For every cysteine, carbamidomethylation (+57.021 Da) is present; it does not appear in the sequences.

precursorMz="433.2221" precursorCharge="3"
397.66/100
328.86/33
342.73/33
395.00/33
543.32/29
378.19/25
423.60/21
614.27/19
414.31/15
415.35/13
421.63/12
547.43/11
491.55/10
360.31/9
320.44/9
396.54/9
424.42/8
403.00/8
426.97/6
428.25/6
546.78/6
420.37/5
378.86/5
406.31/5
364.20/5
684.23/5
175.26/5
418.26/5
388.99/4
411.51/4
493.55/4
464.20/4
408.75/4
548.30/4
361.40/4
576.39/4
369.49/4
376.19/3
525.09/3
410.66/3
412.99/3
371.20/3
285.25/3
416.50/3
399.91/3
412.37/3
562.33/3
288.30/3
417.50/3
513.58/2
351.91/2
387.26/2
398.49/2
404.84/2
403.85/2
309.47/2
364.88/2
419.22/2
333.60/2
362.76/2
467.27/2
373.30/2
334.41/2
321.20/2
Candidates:
1. DRFQHADGPVR: confident, 99%
Modified residues: none
Calculated monoisotopic mass: 1296.6323 Da
Precursor mass error: +9.3 ppm
Matched intensity: 29%
Bonds covered: 6 of 10
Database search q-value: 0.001
Precursor neutral mass: 1296.644 Da
Peaks accounted for:
342.73 b5^2
395.00 y10^3
543.32 y5
378.19 b6^2
614.27 y6
428.25 y4
684.23 b5
464.20 b8^2
376.19 y7^2
371.20 y3

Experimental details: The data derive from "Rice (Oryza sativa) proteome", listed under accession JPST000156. The specimen is from Oryza sativa. Protein digestion was performed with trypsin. The spectra were recorded on LTQ Orbitrap. Fragment masses are of low resolution, good to about 0.5 m/z.